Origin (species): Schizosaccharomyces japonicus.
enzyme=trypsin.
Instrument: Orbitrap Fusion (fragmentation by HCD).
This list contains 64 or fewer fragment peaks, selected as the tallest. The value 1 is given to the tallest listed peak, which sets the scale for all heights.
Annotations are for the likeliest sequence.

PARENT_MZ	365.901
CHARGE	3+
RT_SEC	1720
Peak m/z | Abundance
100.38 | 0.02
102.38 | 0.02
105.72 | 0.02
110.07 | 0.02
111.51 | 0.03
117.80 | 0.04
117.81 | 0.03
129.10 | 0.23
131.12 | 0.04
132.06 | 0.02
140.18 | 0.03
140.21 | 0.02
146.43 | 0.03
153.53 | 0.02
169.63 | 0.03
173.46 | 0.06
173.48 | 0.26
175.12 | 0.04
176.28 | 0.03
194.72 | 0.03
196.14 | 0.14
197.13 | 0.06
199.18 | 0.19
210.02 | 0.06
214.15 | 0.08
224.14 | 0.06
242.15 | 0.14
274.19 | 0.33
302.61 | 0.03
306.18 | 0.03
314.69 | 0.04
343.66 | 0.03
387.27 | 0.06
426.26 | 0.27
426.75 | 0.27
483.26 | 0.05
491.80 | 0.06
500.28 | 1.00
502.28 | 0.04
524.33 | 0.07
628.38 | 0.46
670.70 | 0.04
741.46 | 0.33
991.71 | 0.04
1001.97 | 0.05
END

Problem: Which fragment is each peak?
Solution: 175.12 (y1 +R); 274.19 (y2 +V); 500.28 (y4 +PE); 628.38 (y5 +K); 314.69 (y5++); 741.46 (y6 +I); 491.80 (y8++ +LQ); 483.26 (y4-NH3); 306.18 (y5-NH3++); 426.26 (y7-H2O++); 426.75 (y7-NH3++); 199.18 (a2); 214.15 (internal LQ-CO); 242.15 (internal LQ)

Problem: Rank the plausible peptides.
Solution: LLQIKPEVR
Confidence in the match: very high
Not ruled out: -

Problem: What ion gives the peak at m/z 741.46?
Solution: m/z 741.46 is y6: the last 6 residues (IKPEVR), charge 1+.

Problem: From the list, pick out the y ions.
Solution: y1, y2, y4, y5, y6 and y8.